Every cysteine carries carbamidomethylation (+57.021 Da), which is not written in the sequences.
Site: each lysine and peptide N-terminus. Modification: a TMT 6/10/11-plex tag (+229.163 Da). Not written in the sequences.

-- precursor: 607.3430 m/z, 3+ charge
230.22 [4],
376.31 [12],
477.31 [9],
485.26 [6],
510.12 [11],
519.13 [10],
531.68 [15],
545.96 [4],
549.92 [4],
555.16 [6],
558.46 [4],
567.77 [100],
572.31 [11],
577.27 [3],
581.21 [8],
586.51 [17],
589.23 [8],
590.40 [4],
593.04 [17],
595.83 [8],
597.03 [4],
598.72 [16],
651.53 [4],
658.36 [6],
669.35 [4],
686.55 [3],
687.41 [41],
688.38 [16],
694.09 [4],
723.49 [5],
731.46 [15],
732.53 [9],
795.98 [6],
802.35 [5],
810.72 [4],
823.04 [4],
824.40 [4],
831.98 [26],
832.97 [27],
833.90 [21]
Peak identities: y1 376.31; y2 477.31; b6++ 510.12; b2 519.13; b7++ 567.77; y3-H2O 572.31; y9++ 651.53; y4-H2O 669.35; y4 687.41; y4 13C 688.38; b4 or y10++ 731.46; y5 802.35
Interpretation: ECLVMRDPLTK
Reliability: very strong
Modifications: only the fixed ones; Monoisotopic mass: 1819.0102 Da; Mass error: -1.6 ppm; Intensity explained: 49%; Bond coverage: 5 of 10

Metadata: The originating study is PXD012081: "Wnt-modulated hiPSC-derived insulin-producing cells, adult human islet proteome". Organism of origin: Homo sapiens. Recorded for this sample: run type: fraction series; material: hiPSC-derived pancreatic endocrine cells and adult pancreatic islets (mixed in TMT pool); extract: basic pH reversed-phase peptide fraction. Digestion enzyme: trypsin. Peptides were fragmented with CID and the spectra were recorded on Orbitrap Fusion. Low-resolution MS/MS; allow 0.5 m/z on fragment masses.